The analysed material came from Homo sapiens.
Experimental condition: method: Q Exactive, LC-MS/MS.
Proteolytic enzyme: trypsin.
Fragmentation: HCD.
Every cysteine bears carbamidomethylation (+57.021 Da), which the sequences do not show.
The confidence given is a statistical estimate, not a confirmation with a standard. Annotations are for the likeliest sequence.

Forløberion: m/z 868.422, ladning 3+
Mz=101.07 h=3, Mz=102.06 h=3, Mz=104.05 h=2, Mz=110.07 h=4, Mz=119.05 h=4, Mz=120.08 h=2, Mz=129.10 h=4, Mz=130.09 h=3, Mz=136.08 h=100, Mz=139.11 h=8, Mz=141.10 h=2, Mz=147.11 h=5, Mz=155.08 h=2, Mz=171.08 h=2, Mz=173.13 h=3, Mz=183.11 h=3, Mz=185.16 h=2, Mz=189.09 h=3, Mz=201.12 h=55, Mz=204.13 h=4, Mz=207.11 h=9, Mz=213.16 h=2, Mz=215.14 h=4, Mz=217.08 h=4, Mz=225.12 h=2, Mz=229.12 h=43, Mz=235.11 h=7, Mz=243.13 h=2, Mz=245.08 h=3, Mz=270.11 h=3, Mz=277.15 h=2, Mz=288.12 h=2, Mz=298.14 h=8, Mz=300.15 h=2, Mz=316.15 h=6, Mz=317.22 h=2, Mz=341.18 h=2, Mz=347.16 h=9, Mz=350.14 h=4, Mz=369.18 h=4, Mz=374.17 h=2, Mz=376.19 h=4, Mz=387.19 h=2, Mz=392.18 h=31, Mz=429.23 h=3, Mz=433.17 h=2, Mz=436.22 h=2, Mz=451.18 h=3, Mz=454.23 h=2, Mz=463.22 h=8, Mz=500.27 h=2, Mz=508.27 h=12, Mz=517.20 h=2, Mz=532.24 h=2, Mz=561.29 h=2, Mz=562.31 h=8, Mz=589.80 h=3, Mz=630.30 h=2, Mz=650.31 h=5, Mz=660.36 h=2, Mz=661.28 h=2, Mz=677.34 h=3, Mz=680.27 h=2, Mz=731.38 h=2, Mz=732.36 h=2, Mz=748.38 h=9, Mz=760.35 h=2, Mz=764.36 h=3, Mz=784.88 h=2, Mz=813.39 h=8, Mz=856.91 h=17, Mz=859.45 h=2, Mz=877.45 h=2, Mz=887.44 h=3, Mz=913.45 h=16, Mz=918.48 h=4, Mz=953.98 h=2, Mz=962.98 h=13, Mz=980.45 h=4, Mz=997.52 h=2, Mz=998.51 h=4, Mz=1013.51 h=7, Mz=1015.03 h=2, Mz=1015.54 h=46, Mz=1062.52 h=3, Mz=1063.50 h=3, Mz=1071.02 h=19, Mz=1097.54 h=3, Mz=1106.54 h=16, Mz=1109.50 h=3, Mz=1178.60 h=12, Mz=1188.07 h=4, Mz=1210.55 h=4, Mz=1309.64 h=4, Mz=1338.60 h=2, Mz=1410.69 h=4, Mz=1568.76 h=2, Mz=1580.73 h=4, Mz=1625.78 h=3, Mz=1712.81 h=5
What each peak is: 147.11 y1 +K, 562.31 y4 +RMQ, 677.34 y5 +D, 748.38 y6 +A, 918.48 y8 +GI, 1015.54 y9 +P, 508.27 y9++, 1178.60 y10 +Y, 589.80 y10++, 1309.64 y11 +M, 1410.69 y12 +T, 1568.76 y14 +GT, 784.88 y14++, 1625.78 y15 +G, 813.39 y15++, 1712.81 y16 +S, 856.91 y16++, 913.45 y17++ +L, 962.98 y18++ +V, 1013.51 y19++ +T, 1071.02 y20++ +N(+0.98), 1106.54 y21++ +A, 1188.07 y22++ +Y, 229.12 b2 +DL, 392.18 b3 +Y, 463.22 b4 +A, 129.10 y1-H2O, 130.09 y1-NH3, 997.52 y9-H2O, 998.51 y9-NH3, 953.98 y18-H2O++, 1062.52 y20-NH3++, 1097.54 y21-H2O++, 374.17 b3-H2O, 760.35 b7-H2O, 201.12 a2, 155.08 int. PG, 185.16 int. VL-CO, 189.09 int. N(+0.98)T-CO, 207.11 int. YA-CO, 213.16 int. VL, 217.08 int. N(+0.98)T, 235.11 int. YA, 270.11 int. AN(+0.98)T-H2O, 277.15 int. LY, 288.12 int. AN(+0.98)T, 298.14 int. N(+0.98)TV-H2O, 300.15 int. IAD, 316.15 int. N(+0.98)TV, 350.14 int. YAN(+0.98), 387.19 int. AN(+0.98)TV, 429.23 int. N(+0.98)TVL, 451.18 int. YAN(+0.98)T, 454.23 int. PGIAD, 101.07 imm. Q, 104.05 imm. M, 136.08 imm. Y
Putative peptide: DLYAN(+0.98)TVLSGGTTMYPGIADRMQK
Est. probability: 0.99
PTMs: deamidation on N5
Molecular formula: C112H179N29O38S2
Share of listed intensity explained: 82%
Measured neutral mass: 2602.244 Da
Stretches of unproven order: D1-L2, G11-T12, G17-I18, R21-Q23